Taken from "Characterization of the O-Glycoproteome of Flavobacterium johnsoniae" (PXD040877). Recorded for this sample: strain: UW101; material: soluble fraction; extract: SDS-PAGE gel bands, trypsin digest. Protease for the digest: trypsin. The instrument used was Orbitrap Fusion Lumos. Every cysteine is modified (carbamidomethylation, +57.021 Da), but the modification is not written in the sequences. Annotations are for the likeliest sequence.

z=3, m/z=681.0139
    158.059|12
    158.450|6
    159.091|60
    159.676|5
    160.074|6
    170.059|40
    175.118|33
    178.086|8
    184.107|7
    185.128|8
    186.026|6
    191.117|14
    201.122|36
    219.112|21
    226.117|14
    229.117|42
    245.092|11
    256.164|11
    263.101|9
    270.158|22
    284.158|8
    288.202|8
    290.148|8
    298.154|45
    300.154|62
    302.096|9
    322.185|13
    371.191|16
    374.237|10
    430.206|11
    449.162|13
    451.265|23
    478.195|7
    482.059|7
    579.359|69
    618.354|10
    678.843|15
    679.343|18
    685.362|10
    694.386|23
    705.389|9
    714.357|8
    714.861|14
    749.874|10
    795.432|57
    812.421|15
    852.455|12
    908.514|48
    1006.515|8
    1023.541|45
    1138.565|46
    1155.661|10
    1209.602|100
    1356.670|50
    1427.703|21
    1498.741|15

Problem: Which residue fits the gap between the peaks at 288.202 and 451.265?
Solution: A gap of 163.063 fits tyrosine (Y), residue mass 163.063.

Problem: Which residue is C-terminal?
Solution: R = arginine.

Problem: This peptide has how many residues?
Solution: The peptide is 17 residues long.

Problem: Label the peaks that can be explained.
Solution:
175.118: y1
288.202: y2
451.265: y3
579.359: y4
694.386: y5
795.432: y6
908.514: y7
1023.541: y8
1138.565: y9
1209.602: y10
1356.670: y11
678.843: y11^2
1427.703: y12
714.357: y12^2
1498.741: y13
749.874: y13^2
430.206: b3
685.362: b6
1006.515: y8-NH3
298.154: b2-NH3
185.128: int(LA)
191.117: int(AF-CO)
201.122: int(DL-CO)
219.112: int(AF)
229.117: int(DL)
256.164: int(LAA)
290.148: int(AAF)
300.154: int(DLA)
302.096: int(ADD)
371.191: int(DLAA)
449.162: int(FADD)
159.091: imm W
679.343: y11^2 13C

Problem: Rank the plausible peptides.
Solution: WKDLAAFADDLTDKYIR
Reliability: 0.99

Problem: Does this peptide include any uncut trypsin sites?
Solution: 2 found, after K2 and K14.